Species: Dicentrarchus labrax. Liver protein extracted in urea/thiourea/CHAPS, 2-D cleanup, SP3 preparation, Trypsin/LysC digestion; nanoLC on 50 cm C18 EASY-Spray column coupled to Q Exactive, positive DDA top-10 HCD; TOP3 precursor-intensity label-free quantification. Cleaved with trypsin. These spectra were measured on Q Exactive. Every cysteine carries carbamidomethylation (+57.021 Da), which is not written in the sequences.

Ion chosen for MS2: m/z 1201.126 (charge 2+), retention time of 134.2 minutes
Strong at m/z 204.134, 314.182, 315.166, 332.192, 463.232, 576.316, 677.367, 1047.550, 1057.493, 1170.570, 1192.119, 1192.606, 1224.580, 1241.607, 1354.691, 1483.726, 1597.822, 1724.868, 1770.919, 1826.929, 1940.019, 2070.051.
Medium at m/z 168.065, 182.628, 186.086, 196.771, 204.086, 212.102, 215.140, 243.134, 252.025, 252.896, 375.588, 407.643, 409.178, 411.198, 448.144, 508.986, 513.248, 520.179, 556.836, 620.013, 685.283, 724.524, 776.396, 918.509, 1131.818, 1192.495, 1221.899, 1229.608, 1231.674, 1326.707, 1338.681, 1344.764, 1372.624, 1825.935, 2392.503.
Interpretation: QALESERNELAIELQTLMQGK
Reliability: very strong, 99%
PTMs: none
Molecular formula: C101H173N29O36S
Intensity explained: 62%
Bond coverage: 10 of 20
Organism: Dicentrarchus labrax
Precursor neutral mass: 2400.237 Da
Stretches of unproven order: Q1-E9, L14-Q15, G20-K21
Annotation:
  463.23 y4
  1192.61 prec-NH3 2+
  315.17 y3-NH3
  204.13 y2
  677.37 y6
  1354.69 b12
  1192.12 prec-H2O 2+
  1483.73 b13
  332.19 y3
  576.32 y5
  1170.57 b10
  1047.55 y9
  1241.61 b11
  2070.05 b18
  1724.87 b15
  1826.93 b16 13C
  1224.58 b11-NH3
  314.18 y3-H2O
  1057.49 b9
  918.51 y8
  1344.76 y12
  1326.71 a12
  1825.94 b16
  1231.67 y11
  186.09 internal QG
  243.13 internal LE
  215.14 internal TL